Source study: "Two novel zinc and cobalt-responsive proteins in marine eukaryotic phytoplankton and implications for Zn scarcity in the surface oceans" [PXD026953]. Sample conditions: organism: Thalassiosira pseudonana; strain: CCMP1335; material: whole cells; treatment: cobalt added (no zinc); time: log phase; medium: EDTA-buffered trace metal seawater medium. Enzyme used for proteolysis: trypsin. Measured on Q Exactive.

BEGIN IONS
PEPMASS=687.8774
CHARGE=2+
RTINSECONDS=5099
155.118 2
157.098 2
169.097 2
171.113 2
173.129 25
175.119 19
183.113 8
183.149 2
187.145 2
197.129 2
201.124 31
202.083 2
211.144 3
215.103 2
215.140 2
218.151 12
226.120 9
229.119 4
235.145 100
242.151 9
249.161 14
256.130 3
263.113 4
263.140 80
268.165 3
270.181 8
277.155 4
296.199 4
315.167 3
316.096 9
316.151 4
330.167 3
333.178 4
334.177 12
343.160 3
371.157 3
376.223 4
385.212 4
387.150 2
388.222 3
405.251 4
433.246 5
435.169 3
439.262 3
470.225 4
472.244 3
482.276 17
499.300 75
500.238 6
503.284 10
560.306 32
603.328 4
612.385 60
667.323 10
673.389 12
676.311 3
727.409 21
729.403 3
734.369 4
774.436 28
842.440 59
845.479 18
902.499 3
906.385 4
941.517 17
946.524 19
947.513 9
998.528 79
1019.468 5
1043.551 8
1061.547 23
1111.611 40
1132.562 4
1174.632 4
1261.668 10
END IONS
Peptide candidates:
  LSLDTATLGGLDAK [very high]
Error: +0.0 ppm
Share of listed intensity explained: 25%
Protein: Glutamine--fructose-6-phosphate aminotransferase [isomerizing] (GFA_2, B8CDW8)
Position in protein: 360-373
Measured neutral mass: 1373.740 Da
Peak annotations: 173.129: a2; 183.113: b2-H2O; 201.124: b2; 218.151: y2; 296.199: b3-H2O; 315.167: y3-H2O; 316.151: y3-NH3; 330.167: internal-LDT; 333.178: y3; 343.160: internal-GGLD; 503.284: y5; 560.306: y6; 673.389: y7; 774.436: y8; 845.479: y9; 946.524: y10; 1061.547: y11; 1174.632: y12; 1261.668: y13